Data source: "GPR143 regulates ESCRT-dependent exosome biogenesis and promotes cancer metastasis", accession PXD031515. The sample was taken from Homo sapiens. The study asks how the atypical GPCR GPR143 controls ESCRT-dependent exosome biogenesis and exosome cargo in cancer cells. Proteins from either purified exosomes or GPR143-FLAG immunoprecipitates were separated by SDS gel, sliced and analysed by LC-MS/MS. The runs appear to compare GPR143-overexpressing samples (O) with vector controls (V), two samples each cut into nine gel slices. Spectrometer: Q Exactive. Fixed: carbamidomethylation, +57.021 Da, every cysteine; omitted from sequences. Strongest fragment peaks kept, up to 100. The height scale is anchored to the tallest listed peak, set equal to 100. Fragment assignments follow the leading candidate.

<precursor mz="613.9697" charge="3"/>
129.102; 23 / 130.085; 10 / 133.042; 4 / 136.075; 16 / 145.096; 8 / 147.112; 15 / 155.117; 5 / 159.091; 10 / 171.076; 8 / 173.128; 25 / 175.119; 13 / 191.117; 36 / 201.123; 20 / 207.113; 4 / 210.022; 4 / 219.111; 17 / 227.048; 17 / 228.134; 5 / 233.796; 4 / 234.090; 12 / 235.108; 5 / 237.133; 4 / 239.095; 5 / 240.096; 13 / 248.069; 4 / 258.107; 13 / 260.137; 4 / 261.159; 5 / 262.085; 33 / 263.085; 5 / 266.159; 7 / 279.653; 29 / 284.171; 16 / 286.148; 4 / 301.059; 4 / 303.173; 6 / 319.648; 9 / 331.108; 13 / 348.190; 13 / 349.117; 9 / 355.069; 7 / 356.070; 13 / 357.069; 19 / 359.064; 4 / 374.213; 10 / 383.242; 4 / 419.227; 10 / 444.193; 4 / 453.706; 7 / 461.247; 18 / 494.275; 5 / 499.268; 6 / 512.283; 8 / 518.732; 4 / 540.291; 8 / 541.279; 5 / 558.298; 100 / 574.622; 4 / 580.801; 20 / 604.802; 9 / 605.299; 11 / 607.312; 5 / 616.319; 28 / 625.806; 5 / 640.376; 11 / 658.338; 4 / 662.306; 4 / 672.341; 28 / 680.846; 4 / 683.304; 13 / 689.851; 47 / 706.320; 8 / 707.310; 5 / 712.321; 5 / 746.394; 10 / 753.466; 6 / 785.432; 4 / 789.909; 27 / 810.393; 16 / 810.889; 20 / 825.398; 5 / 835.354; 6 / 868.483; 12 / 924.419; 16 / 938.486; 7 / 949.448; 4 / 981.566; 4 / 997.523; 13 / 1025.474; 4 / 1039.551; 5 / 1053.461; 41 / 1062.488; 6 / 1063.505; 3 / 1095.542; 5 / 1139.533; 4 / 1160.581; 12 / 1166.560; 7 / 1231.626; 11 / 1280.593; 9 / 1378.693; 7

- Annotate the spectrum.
  y1+ +K at 147.112 | y2+ +H at 284.171 | y3+ +V at 383.242 | y4+ +E at 512.283 | y5+ +K at 640.376 | y6+ +I at 753.466 | y7+ +D at 868.483 | y8+ +E at 997.523 | y8++ at 499.268 | y9+ +Y at 1160.581 | y9++ at 580.801 | y10+ +A at 1231.626 | y10++ at 616.319 | y11+ +F at 1378.693 | y11++ at 689.851 | y12++ +I at 746.394 | y13++ +S at 789.909 | b2+ +TC at 262.085 | b3+ +S at 349.117 | y1-H2O+ at 129.102 | y1-NH3+ at 130.085 | y2-H2O+ at 266.159 | y4-H2O+ at 494.275 | y10-H2O++ at 607.312 | y11-H2O++ at 680.846 | b3-H2O+ at 331.108 | b4-H2O+ at 444.193 | a2+ at 234.090 | internal SIF at 348.190 | internal SIFA at 419.227 | imm(C(cam)) at 133.042 | imm(Y) at 136.075 | b2+ M+1 at 263.085

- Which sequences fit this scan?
  TCSIFAYEDIKEVHK (very high)

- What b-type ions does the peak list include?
  b2 and b3.

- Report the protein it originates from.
  WD repeat and FYVE domain-containing protein 3 (WDFY3, Q8IZQ1), residues 2605 to 2619.

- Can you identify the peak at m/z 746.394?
  The peak at m/z 746.394 is y12++: the last 12 residues (IFAYEDIKEVHK), charge 2+.

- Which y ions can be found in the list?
  y1, y2, y3, y4, y5, y6, y7, y8, y9, y10, y11, y12 and y13.